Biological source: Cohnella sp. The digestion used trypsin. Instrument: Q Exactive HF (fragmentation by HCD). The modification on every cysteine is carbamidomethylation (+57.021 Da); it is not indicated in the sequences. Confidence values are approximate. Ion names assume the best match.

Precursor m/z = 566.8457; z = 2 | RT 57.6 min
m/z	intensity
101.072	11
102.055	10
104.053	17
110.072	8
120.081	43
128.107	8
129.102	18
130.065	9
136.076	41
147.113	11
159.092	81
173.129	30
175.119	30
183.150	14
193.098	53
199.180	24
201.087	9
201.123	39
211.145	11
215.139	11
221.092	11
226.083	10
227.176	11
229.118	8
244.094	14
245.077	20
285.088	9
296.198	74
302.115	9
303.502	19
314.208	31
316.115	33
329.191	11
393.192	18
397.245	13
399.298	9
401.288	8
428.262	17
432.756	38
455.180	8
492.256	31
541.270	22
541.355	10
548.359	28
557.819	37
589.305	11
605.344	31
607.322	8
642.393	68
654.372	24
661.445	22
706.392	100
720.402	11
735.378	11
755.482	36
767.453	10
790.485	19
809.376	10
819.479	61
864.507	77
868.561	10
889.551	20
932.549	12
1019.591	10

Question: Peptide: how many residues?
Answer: 10 residues long.

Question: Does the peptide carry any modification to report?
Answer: Yes, it is modified: oxidation on M9.

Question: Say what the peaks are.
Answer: {"706.392": "y6", "296.198": "b3-H2O", "642.393": "y6-CH4SO", "819.479": "y7", "201.123": "b2", "755.482": "y7-CH4SO", "605.344": "y5", "314.208": "b3", "492.256": "y4", "173.129": "a2", "175.119": "y1", "393.192": "y3", "428.262": "y4-CH4SO", "104.053": "immonium M", "329.191": "y3-CH4SO", "1019.591": "y9", "868.561": "y8-CH4SO"}

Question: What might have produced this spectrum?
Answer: ISIITLVAM(+15.99)R
Reliability: almost certain
Could also be: none close

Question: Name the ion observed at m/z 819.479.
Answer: Peak m/z 819.479 -> y7: the last 7 residues (ITLVAMR), charge 1+.